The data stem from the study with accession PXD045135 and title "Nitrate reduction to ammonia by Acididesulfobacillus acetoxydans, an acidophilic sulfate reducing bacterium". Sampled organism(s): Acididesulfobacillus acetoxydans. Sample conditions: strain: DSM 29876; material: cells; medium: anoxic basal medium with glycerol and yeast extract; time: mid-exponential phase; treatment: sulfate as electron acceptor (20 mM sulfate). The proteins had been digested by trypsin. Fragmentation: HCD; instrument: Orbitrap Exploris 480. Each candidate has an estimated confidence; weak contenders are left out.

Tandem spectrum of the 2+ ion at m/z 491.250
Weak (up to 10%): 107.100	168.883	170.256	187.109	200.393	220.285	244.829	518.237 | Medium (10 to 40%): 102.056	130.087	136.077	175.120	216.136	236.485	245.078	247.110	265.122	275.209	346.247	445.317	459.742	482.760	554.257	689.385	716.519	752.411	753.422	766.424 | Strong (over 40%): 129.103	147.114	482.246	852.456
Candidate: EYDEVAKK
P(correct): 99%
Other contenders: none close
Modifications: none
Calculated mass: 980.4815 Da
Share of listed intensity explained: 62%
Protein's organism: Acididesulfobacillus acetoxydans
Assignments:
102.056 → a1
129.103 → y1-18
130.087 → y1-17
136.077 → imm(Y)
147.114 → y1
245.078 → internal-DE
265.122 → a2
275.209 → y2
346.247 → y3
445.317 → y4
482.246 → p-18^2
689.385 → y6
852.456 → y7